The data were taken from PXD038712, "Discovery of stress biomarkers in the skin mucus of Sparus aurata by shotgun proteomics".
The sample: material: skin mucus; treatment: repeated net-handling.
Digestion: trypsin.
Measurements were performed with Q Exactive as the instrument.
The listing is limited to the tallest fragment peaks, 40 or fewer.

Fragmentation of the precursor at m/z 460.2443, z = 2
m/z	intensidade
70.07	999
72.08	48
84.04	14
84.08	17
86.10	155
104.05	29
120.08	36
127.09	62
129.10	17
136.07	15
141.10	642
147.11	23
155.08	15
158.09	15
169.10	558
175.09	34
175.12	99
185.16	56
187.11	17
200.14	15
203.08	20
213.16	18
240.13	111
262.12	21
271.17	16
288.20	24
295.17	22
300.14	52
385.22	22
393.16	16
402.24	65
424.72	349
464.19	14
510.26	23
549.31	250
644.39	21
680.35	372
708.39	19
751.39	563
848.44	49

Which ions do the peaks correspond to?
ion	m/z
immonium P	70.07
immonium L/I	86.10
immonium M	104.05
immonium F	120.08
a2	141.10
y1-NH3	158.09
b2	169.10
internal AM-CO	175.09
y1	175.12
internal AM	203.08
b3	240.13
internal FN	262.12
y2-NH3	271.17
y2	288.20
internal PAM	300.14
y3-NH3	385.22
internal MFN	393.16
y3	402.24
y7++	424.72
internal AMFN	464.19
y4	549.31
y5	680.35
y6	751.39
y7	848.44

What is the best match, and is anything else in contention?
APAMFNIR
Confidence: 0.99

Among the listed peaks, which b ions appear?
b2 and b3.

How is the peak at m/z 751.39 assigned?
The ion observed at m/z 751.39 is y6. It represents the last 6 residues (AMFNIR), charge 1+.

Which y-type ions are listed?
y1, y2, y3, y4, y5, y6 and y7.